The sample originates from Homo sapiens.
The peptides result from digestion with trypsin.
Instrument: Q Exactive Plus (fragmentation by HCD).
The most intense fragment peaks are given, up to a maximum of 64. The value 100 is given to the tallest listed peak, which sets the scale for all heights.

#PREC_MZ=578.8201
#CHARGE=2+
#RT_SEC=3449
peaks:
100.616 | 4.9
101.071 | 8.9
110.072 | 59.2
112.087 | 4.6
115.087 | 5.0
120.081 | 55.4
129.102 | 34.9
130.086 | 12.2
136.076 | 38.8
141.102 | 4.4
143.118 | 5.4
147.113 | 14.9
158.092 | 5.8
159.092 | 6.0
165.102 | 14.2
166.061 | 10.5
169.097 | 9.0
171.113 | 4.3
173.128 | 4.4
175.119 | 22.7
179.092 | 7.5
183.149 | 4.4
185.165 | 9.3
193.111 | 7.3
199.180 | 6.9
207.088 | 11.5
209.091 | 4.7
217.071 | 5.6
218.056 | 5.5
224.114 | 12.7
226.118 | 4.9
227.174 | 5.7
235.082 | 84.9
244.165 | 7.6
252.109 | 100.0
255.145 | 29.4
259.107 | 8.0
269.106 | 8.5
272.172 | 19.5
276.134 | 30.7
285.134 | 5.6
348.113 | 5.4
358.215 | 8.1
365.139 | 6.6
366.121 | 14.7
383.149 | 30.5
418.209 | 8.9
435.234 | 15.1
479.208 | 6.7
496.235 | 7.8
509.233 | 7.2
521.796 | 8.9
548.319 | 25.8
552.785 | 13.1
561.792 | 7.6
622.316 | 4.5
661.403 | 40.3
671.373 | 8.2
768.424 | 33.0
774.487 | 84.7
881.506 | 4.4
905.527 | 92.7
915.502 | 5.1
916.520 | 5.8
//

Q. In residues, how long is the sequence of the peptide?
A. The peptide is 9 residues long.

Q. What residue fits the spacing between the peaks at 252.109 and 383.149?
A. Difference 131.040, in line with methionine (M) (residue mass 131.040).

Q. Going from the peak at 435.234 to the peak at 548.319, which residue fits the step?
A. For a gap of 113.085, the match is leucine or isoleucine (L/I), with residue mass 113.084.

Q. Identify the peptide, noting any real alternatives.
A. NHMLLLYPR
Conf.: firm, 99%
Could also be: none close

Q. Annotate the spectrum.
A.
mz,ion
110.072,immonium H
112.087,immonium R-NH3
136.076,immonium Y
158.092,y1-NH3
175.119,y1
199.180,int(LL-CO)
224.114,a2
227.174,int(LL)
235.082,b2-NH3
252.109,b2
255.145,y2-NH3
269.106,int(HM)
272.172,y2
358.215,int(MLL)
365.139,b3-H2O
366.121,b3-NH3
383.149,b3
418.209,y3-NH3
435.234,y3
479.208,b4-NH3
496.235,b4
521.796,y8(2+)
548.319,y4
661.403,y5
774.487,y6
905.527,y7